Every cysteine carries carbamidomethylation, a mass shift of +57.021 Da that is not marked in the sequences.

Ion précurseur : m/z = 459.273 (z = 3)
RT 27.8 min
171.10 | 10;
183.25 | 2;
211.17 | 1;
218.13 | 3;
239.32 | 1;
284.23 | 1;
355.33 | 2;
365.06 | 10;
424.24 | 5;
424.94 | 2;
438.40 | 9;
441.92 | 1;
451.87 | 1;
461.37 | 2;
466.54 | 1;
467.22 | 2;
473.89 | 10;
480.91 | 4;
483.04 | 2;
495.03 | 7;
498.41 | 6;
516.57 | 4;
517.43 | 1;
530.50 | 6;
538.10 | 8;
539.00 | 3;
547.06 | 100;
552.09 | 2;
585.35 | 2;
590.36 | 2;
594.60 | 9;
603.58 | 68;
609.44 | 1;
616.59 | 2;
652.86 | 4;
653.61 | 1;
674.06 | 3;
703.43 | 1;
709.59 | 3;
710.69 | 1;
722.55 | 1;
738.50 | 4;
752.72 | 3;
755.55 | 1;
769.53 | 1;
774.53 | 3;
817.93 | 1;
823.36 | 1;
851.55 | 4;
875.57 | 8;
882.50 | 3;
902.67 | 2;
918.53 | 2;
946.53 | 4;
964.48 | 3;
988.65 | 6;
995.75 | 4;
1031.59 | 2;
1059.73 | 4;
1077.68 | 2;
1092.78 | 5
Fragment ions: 218.13 [y2] | 882.50 [y7] | 995.75 [y8] | 498.41 [y8^2+] | 1092.78 [y9] | 547.06 [y9^2+] | 365.06 [y9^3+] | 603.58 [y10^2+] | 171.10 [b2] | 594.60 [y10-18^2+] | 875.57 [b8-17]
Candidate sequences:
1) AVLPLIREEHAK (prob. 0.99)
Modifications: none
Formula: C62H106N18O17
Calculated monoisotopic mass: 1374.7983 Da
Order not shown by the fragments: A1-V2, I6-H10, A11-K12

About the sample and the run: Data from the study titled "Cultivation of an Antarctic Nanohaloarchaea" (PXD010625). Recorded for this sample: run type: fraction series; organism: Candidatus Nanohaloarchaeum antarcticus with Halorubrum lacusprofundi (enrichment co-culture); material: cells (whole cell protein extract); extract: SDS-PAGE gel slice, in-gel trypsin digest; fraction: gel slice 95-175 kDa. Cleavage enzyme: trypsin. Run on Orbitrap Fusion Lumos. Fragment masses are of low resolution, good to about 0.5 m/z.